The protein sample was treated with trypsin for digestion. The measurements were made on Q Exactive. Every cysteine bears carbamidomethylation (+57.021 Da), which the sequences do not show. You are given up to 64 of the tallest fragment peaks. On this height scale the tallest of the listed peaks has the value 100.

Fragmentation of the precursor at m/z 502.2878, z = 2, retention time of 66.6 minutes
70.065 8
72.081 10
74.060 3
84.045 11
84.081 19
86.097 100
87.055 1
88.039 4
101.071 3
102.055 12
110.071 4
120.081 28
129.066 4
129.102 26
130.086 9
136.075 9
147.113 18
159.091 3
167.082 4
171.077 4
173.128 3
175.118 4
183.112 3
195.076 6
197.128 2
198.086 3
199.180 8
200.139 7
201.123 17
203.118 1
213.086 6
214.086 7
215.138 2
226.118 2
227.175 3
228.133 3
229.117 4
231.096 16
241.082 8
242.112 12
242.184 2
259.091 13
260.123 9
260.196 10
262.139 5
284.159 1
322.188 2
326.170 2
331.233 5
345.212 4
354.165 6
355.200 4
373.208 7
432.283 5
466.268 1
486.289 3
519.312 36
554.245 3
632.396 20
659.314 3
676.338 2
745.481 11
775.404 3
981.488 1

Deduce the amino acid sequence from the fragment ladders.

The 2+ precursor at m/z 502.2878 corresponds to a neutral mass of 1002.561 Da.

From a start of water plus a proton (19.018), the y ions read from the C-terminal end:
y1 147.113: +128.095 = K
y2 260.196: +113.083 = L/I
y3 331.233: +71.037 = A
y4 432.283: +101.050 = T
y5 519.312: +87.029 = S
y6 632.396: +113.084 = L/I
y7 745.481: +113.085 = L/I
Last y -> MH+ (whole peptide): 258.09 = maybe E + E

These steps get as far as [258.09]LLSTALK, leaving the gaps open. Leu and Ile weigh the same, so both are written L.

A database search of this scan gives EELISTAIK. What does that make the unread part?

- EE: calculated 258.085, observed 258.09
The peptide's calculated mass is 1002.560 Da.

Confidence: very strong
Assignments:
  74.060 Imm-T
  84.045 Imm-E-18
  84.081 Imm-K-17
  86.097 Imm-L/I
  102.055 a1
  129.102 y1-18
  130.086 y1-17
  147.113 y1
  173.128 internal IS-28
  183.112 internal IS-18
  199.180 internal LI-28
  201.123 internal IS
  227.175 internal LI
  231.096 a2
  241.082 b2-18
  242.112 internal STA-18
  242.184 y2-18
  259.091 b2
  260.123 internal STA
  260.196 y2
  331.233 y3
  354.165 b3-18
  373.208 internal ISTA
  432.283 y4
  519.312 y5
  632.396 y6
  745.481 y7